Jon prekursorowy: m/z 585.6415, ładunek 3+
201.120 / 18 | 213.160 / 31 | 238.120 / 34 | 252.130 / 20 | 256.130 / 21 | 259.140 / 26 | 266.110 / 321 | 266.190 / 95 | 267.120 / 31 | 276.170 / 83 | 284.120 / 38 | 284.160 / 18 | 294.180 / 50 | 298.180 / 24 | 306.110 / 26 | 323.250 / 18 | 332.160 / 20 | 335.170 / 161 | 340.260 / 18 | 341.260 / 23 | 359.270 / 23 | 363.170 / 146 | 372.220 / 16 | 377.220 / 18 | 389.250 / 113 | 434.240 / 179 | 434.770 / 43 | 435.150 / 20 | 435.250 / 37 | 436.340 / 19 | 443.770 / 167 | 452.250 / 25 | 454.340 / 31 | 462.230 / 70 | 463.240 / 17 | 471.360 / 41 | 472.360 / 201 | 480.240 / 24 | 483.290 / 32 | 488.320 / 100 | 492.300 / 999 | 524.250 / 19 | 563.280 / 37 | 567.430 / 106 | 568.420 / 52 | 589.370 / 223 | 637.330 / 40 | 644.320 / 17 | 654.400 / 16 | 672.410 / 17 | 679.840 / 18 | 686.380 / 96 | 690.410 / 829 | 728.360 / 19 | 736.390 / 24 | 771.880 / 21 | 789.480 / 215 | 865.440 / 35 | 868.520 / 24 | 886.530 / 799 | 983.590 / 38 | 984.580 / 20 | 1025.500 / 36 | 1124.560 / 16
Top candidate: VLSPAYVSHDPEALTR - fairly confident, 90%
Calculated mass: 1753.8999 Da | Backbone bonds with an ion: 9 of 15 | Neutral mass: 1753.903 Da | Stretches of unproven order: V1-L2, S8-D10, P11-A13, T15-R16
Assignments: 213.160 b2; 259.140 y2-NH3; 276.170 y2; 372.220 y3-NH3; 389.250 y3; 644.320 y11(2+); 679.840 y12(2+); 686.380 y6; 728.360 y13(2+); 771.880 y14(2+); 1025.500 y9; 1124.560 y10

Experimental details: The sample was prepared from Rattus norvegicus. Enzymatic digestion was performed using trypsin. Spectra from Q Exactive HF-X.